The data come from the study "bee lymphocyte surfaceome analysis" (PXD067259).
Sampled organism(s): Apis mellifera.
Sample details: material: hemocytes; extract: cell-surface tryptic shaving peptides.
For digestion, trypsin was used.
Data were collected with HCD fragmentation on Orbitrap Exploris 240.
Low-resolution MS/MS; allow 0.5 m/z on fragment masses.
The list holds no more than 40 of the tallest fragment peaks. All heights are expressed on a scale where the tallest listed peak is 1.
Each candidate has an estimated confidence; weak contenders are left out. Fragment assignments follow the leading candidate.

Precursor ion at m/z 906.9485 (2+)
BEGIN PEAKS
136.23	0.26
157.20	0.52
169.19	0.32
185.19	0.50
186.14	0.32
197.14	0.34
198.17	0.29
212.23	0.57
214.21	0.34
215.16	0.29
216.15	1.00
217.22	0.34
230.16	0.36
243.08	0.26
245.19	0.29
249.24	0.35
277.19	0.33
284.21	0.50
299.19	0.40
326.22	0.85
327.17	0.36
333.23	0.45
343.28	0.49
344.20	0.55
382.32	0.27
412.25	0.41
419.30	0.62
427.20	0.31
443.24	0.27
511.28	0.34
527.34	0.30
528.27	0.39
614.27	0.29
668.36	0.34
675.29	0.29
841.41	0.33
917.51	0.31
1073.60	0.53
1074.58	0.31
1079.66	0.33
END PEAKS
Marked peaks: a2 at 157.20, b2 at 185.19, y2 at 243.08, b3 at 299.19, b4-H2O at 382.32, b5-NH3 at 511.28, y4 at 527.34, b5 at 528.27, y5 at 614.27, y8 at 917.51, y10 at 1073.60, y10+i at 1074.58
Match: ALNTQVIGVSTDSHFSH [0.99]
Modified residues: none
Formula: C78H121N23O27
Calculated monoisotopic mass: 1811.8802 Da
Precursor error: +1.2 ppm
Intensity explained: 28%
Backbone bonds with an ion: 8 of 16
Specificity: one end was not made by the enzyme
Stretches of unproven order: A1-L2, T4-Q5, V6-I7, G8-V9, S10-D12, H14-F15, S16-H17